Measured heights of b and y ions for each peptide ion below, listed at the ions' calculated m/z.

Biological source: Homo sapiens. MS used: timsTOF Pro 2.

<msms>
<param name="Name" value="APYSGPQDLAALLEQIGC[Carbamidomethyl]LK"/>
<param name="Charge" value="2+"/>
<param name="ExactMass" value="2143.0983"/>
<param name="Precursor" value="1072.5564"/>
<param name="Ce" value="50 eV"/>
<mz>332.16 419.19 420.23 477.25 590.33 701.33 718.39 816.35 847.43 929.44 960.52 1000.47 1071.51 1073.60 1184.59 1215.68</mz>
<intensity>58 56 71 42 69 59 96 100 81 97 83 35 90 46 58 51</intensity>
<annotation>"b3+" "b4+" "y3+" "y4+" "y5+" "b7+" "y6+" "b8+" "y7+" "b9+" "y8+" "b10+" "b11+" "y9+" "b12+" "y11+"</annotation>
</msms>

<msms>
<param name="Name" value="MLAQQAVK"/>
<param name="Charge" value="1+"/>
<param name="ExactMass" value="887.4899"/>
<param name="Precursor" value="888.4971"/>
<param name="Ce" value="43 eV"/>
<mz>317.22 444.23 445.28 572.29 573.34 643.32 644.37 742.39</mz>
<intensity>100 59 65 66 83 70 89 45</intensity>
<annotation>"y3+" "b4+" "y4+" "b5+" "y5+" "b6+" "y6+" "b7+"</annotation>
</msms>

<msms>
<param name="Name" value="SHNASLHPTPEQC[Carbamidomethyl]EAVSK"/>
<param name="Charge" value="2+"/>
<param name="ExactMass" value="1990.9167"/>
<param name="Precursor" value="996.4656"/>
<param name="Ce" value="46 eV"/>
<mz>410.18 533.29 610.29 747.35 945.45 1245.58</mz>
<intensity>100 84 80 82 48 57</intensity>
<annotation>"b4+" "y5+" "b6+" "b7+" "b9+" "y11+"</annotation>
</msms>

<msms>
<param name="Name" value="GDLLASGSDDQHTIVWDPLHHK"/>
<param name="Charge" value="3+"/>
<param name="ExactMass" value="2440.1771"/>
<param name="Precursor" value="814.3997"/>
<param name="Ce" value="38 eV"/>
<mz>284.17 286.14 399.22 421.23 470.26 516.27 557.29 631.37 746.39 914.44 932.47 942.95 986.47 1021.99 1031.54 1078.53 1079.51 1144.63 1245.67 1382.73</mz>
<intensity>33 21 40 16 29 22 25 53 14 24 42 18 50 100 17 21 30 32 21 10</intensity>
<annotation>"y2+" "b3+" "b4+" "y3+" "b5+" "y8++" "b6+" "y5+" "y6+" "y15++" "y7+" "y16++" "y17++" "y18++" "y8+" "y19++" "b20++" "y9+" "y10+" "y11+"</annotation>
</msms>

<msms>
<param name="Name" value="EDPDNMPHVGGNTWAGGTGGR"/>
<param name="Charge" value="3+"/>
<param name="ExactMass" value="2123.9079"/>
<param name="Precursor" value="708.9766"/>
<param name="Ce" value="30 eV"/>
<mz>457.16 504.25 575.29 663.82 712.34 761.37 936.35 947.39 1033.48</mz>
<intensity>64 71 57 39 65 100 70 66 30</intensity>
<annotation>"b4+" "y6+" "y7+" "y14++" "y15++" "y8+" "b8+" "b19++" "y11+"</annotation>
</msms>

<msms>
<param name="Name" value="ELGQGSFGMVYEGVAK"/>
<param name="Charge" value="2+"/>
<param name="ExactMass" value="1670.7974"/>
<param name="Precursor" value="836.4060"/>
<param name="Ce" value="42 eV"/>
<mz>485.24 503.28 666.35 765.41 953.48 1100.54 1187.58 1244.60</mz>
<intensity>70 81 71 100 37 28 27 57</intensity>
<annotation>"b5+" "y5+" "y6+" "y7+" "y9+" "y10+" "y11+" "y12+"</annotation>
</msms>

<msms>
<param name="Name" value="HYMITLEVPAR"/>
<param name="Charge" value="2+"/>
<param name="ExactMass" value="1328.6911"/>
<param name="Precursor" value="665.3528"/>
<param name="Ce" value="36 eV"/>
<mz>301.13 343.21 432.17 442.28 545.25 571.32 684.40 759.39 785.45 888.43 898.54 1029.58 1192.64</mz>
<intensity>81 86 60 48 99 98 63 36 100 56 37 46 21</intensity>
<annotation>"b2+" "y3+" "b3+" "y4+" "b4+" "y5+" "y6+" "b6+" "y7+" "b7+" "y8+" "y9+" "y10+"</annotation>
</msms>

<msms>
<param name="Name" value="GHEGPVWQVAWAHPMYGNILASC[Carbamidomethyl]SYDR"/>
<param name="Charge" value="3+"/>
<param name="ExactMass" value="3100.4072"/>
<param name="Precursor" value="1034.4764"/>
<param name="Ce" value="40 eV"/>
<mz>324.13 381.15 453.21 659.82 728.35 763.35 787.30 823.87 858.34 923.93 927.92 971.43 990.48 1170.04 1255.57 1263.08 1646.73</mz>
<intensity>78 25 65 100 96 35 55 54 53 85 49 91 59 69 37 36 15</intensity>
<annotation>"b3+" "b4+" "y3+" "b12++" "b13++" "b7+" "y6+" "y14++" "y7+" "b16++" "y16++" "y8+" "b9+" "y20++" "y11+" "y21++" "y14+"</annotation>
</msms>

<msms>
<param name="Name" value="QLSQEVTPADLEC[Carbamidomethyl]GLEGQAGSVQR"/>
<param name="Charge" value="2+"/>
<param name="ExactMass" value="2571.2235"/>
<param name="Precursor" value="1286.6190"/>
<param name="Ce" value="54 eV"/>
<mz>457.24 546.30 586.28 617.34 685.35 786.40 802.42 954.49 1101.56 1261.60</mz>
<intensity>70 59 40 100 28 68 78 42 63 69</intensity>
<annotation>"b4+" "y5+" "b5+" "y6+" "b6+" "b7+" "y8+" "b9+" "y11+" "y12+"</annotation>
</msms>